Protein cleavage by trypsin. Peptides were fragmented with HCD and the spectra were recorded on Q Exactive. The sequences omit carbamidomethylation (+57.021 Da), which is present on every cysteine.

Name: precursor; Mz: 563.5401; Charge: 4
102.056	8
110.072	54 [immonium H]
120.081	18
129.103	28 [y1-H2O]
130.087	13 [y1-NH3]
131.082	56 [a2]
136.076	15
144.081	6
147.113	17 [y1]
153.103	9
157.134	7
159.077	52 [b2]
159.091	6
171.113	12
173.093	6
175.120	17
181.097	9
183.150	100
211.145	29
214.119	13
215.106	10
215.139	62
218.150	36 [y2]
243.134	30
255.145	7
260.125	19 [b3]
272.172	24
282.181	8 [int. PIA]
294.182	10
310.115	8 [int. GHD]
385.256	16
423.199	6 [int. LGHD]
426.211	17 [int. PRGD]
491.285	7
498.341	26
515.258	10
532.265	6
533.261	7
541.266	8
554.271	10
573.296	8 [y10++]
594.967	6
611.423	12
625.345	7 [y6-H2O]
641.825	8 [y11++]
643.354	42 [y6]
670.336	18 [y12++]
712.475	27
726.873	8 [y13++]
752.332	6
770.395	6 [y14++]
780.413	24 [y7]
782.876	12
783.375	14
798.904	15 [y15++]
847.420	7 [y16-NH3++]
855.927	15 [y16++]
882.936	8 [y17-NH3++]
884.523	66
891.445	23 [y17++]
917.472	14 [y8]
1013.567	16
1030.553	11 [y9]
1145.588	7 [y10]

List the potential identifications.
SATPIANGSLGHDIHHPRGDAK - 0.99